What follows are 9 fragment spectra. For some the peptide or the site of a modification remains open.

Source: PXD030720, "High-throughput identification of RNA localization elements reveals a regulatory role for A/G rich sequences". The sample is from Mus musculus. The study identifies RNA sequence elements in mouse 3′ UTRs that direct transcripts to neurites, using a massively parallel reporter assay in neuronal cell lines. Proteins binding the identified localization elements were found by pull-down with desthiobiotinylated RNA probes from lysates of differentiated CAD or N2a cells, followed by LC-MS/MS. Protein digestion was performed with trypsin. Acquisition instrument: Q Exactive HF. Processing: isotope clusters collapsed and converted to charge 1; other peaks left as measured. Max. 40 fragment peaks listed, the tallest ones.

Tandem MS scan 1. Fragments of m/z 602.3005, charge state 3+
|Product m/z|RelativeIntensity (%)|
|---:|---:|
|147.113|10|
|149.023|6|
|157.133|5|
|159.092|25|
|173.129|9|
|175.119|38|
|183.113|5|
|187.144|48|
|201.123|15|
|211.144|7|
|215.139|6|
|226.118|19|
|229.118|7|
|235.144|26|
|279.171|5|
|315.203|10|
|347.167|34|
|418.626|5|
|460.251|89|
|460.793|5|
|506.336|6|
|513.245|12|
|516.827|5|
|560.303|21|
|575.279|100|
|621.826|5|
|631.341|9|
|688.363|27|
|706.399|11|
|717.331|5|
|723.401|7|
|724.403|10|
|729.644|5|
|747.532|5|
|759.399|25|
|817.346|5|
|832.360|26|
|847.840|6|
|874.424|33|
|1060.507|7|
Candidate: TLPQGFTWDALDLGDR
Confidence: 0.99
Also possible: n/a
Precursor neutral mass: 1803.880 Da
Cleavage: one end was not made by the enzyme
Peak labels: 175.12 = y1 | 347.17 = y3 | 460.25 = y4 | 575.28 = y5 | 688.36 = y6 | 759.40 = y7 | 874.42 = y8 | 1060.51 = y9 | 215.14 = b2 | 187.14 = a2 | 201.12 = internal LD-CO | 211.14 = internal LP | 226.12 = internal PQ | 229.12 = internal LD | 717.33 = internal PQGFTW | 159.09 = immonium W

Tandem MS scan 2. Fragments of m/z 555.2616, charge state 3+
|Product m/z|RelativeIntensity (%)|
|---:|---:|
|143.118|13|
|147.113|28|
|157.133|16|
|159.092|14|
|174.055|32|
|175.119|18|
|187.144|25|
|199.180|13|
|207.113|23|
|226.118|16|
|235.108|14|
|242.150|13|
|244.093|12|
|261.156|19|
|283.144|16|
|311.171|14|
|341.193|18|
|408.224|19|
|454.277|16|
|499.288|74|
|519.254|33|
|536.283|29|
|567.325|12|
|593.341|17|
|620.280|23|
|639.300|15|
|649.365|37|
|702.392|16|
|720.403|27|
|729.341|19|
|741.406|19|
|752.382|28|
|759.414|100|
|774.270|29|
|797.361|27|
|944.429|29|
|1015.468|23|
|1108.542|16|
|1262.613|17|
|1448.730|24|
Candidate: QGDTGDW(+31.99)IGTFLGHK
Confidence: 0.35
Also possible: other (0.65)
Precursor neutral mass: 1662.763 Da
Peak labels: 147.11 = y1 | 341.19 = y3 | 454.28 = y4 | 702.39 = y6 | 759.41 = y7 | 1262.61 = y11 | 741.41 = y7-H2O | 774.27 = b7-H2O | 159.09 = immonium W

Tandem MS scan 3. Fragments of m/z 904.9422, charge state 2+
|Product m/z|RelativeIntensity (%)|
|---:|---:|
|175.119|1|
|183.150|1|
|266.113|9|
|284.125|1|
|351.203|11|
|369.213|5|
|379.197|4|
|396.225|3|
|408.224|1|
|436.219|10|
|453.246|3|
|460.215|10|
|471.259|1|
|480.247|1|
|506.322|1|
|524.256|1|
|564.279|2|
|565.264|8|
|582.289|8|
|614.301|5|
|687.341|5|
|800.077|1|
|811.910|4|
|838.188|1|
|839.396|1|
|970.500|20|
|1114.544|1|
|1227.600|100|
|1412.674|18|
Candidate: EGPLGQP(+15.99)GSP(+15.99)GLGGLP(+15.99)GDR
Confidence: 0.75
Also possible: other (0.25)
Precursor neutral mass: 1807.870 Da
Peak labels: 175.12 = y1 | 460.22 = y4 | 687.34 = y7 | 970.50 = y10 | 1114.54 = y12 | 1227.60 = y13 | 614.30 = y13++ | 1412.67 = y15 | 811.91 = y17++ | 284.13 = b3 | 582.29 = b6 | 839.40 = b9 | 266.11 = b3-H2O | 379.20 = b4-H2O | 436.22 = b5-H2O | 564.28 = b6-H2O | 565.26 = b6-NH3 | 396.23 = internal PLGQ

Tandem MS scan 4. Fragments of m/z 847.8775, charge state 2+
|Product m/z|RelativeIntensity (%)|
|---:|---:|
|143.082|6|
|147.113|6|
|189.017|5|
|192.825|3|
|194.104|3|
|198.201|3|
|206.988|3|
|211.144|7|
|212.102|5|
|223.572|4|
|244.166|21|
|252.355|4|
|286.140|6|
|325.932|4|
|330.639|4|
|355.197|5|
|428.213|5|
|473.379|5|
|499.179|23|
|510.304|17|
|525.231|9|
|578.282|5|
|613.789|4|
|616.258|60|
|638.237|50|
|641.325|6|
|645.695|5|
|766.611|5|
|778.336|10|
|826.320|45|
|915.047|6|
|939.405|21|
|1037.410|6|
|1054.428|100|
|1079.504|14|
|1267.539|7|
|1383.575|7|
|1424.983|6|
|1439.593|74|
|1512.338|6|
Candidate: AALGDNVDISTPNDGDV + a sodium ion in place of a proton (+21.982 Da) (site open)
Confidence: 0.40
Also possible: other (0.60)
Precursor neutral mass: 1693.740 Da
Peak labels: 616.26 = y6 | 1054.43 = y10 | 1267.54 = y12 | 1439.59 = y14 | 143.08 = b2 | 428.21 = b5 | 641.33 = b7 | 778.34 = b8 | 1079.50 = b11 | 1037.41 = y10-NH3 | 525.23 = b6-NH3 | 212.10 = internal PN | 286.14 = internal LGD | 499.18 = internal PNDGD

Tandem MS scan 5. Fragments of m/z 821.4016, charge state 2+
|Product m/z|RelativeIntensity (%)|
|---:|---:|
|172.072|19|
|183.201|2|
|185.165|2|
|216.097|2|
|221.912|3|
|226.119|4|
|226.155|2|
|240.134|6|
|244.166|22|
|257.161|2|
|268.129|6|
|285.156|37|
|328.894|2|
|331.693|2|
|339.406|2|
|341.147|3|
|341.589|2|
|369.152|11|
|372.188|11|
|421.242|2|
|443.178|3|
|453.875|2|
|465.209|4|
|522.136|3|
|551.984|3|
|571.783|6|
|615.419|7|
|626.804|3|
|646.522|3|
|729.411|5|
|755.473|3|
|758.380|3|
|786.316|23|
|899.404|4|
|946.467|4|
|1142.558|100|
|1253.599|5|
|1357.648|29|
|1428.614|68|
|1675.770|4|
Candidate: NGLSQPSEEEVDIPK
Confidence: 0.90
Also possible: n/a
Precursor neutral mass: 1640.789 Da
Peak labels: 244.17 = y2 | 1142.56 = y10 | 571.78 = y10++ | 1357.65 = y12 | 172.07 = b2 | 285.16 = b3 | 372.19 = b4 | 226.16 = y2-H2O | 1253.60 = y11-NH3 | 626.80 = y11-H2O++ | 268.13 = b3-NH3 | 257.16 = a3 | 216.10 = internal SQ | 226.12 = internal QP | 443.18 = internal PSEE

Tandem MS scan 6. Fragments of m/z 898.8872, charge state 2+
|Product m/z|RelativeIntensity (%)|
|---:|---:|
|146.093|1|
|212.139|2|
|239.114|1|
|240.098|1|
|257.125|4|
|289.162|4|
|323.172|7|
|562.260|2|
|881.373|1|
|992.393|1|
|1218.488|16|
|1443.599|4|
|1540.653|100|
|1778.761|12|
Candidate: QQPPQPEGEEDASDGGR
Confidence: 0.90
Also possible: n/a
Precursor neutral mass: 1795.760 Da
Cleavage: one end was not made by the enzyme
Peak labels: 289.16 = y3 | 562.26 = y6 | 992.39 = y10 | 1218.49 = y12 | 1443.60 = y14 | 1540.65 = y15 | 257.13 = b2 | 239.11 = b2-H2O | 240.10 = b2-NH3 | 323.17 = internal QPP

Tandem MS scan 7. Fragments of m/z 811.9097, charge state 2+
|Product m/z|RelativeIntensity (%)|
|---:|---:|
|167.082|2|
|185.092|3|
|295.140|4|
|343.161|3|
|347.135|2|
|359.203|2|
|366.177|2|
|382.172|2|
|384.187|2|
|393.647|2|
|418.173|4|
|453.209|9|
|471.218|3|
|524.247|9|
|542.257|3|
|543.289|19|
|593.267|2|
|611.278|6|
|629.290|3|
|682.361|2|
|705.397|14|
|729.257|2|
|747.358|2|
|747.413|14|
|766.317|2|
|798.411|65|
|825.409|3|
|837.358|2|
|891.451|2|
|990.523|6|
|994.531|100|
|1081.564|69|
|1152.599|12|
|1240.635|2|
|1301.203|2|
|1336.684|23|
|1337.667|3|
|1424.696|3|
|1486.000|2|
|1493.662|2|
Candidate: ASAGPSASPVPSAPSSPR
Confidence: 0.90
Also possible: n/a
Precursor neutral mass: 1621.805 Da
Peak labels: 359.20 = y3 | 543.29 = y5 | 798.41 = y8 | 994.53 = y10 | 1081.56 = y11 | 1152.60 = y12 | 1336.68 = y14 | 384.19 = b5 | 471.22 = b6 | 542.26 = b7 | 629.29 = b8 | 825.41 = b10 | 366.18 = b5-H2O | 453.21 = b6-H2O | 524.25 = b7-H2O | 611.28 = b8-H2O | 167.08 = internal PS-H2O | 185.09 = internal PS | 343.16 = internal PSAS

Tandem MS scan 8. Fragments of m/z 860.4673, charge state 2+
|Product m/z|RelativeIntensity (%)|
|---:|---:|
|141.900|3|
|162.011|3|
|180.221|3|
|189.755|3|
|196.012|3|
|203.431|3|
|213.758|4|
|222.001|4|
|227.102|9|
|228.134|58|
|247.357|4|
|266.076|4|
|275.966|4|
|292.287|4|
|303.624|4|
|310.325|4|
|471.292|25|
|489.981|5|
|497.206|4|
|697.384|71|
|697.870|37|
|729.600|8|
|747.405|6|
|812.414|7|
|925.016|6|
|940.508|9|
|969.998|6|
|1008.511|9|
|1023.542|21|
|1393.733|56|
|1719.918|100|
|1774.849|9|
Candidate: LNVPENLKDPEPNIK
Confidence: 0.90
Also possible: n/a
Precursor neutral mass: 1718.920 Da
Cleavage: one end was not made by the enzyme
Peak labels: 471.29 = y4 | 697.38 = y6 | 812.41 = y7 | 940.51 = y8 | 1393.73 = y12 | 228.13 = b2 | 1023.54 = b9 | 1719.92 = p | 227.10 = internal PE

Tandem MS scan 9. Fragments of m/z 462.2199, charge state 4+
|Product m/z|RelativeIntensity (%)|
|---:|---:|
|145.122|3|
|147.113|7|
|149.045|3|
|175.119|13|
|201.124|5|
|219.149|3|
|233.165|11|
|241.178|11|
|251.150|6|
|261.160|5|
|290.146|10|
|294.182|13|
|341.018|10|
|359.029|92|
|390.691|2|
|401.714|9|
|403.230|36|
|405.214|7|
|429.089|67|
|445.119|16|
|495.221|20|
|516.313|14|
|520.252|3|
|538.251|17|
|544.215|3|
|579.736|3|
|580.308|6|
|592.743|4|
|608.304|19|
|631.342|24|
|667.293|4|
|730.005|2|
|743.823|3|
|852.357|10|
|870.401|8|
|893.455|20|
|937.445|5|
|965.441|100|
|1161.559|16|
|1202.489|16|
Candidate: LFVGNLPADITEDEFK and a calcium ion in place of two protons (+37.947 Da), position not fixed by the fragments
Confidence: 0.90
Also possible: n/a
Precursor neutral mass: 1844.850 Da
Peak labels: 147.11 = y1 | 294.18 = y2 | 538.25 = y4 | 667.29 = y5 | 1202.49 = y10 | 743.82 = y13++ | 261.16 = b2 | 965.44 = b9 | 405.21 = y3-H2O | 544.22 = y9-H2O++ | 592.74 = y10-H2O++ | 1161.56 = b11-H2O | 233.17 = a2 | 937.45 = a9